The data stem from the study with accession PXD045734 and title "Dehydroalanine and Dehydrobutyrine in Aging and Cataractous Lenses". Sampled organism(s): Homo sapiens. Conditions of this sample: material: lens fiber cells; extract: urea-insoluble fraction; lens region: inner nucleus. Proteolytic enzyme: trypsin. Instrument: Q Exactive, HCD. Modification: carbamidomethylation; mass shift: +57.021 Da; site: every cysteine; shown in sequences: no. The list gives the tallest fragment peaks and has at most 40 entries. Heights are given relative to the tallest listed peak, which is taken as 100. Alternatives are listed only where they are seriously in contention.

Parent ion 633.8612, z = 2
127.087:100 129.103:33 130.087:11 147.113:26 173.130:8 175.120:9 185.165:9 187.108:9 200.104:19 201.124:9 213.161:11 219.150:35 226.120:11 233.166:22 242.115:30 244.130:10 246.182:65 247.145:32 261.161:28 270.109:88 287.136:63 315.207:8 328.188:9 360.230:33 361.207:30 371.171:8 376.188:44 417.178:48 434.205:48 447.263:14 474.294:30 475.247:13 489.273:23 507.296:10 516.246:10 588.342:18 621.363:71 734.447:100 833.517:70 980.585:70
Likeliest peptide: DK[+43.0058]FVIFLDVK (0.90)
Mods: carbamylation on K2
Theoretical neutral mass: 1265.7020 Da
Share of listed intensity explained: 79%
Bond coverage: 8 of 9
Protein: Alpha-crystallin A chain (CRYAA, P02489)
Protein positions: 69-78
Observed mass: 1265.708 Da
Order not shown by the fragments: D1-K2
Peak identities: 147.113 [y1]; 246.182 [y2]; 361.207 [y3]; 474.294 [y4]; 621.363 [y5]; 734.447 [y6]; 833.517 [y7]; 980.585 [y8]; 287.136 [b2]; 434.205 [b3]; 129.103 [y1-H2O]; 130.087 [y1-NH3]; 270.109 [b2-NH3]; 417.178 [b3-NH3]; 516.246 [b4-NH3]; 185.165 [internal VI-CO]; 213.161 [internal VI]; 219.150 [internal FV-CO]; 233.166 [internal IF-CO]; 247.145 [internal FV]; 261.161 [internal IF]; 328.188 [internal LDV]; 360.230 [internal FVI]; 376.188 [internal FLD]; 489.273 [internal IFLD]; 507.296 [internal FVIF]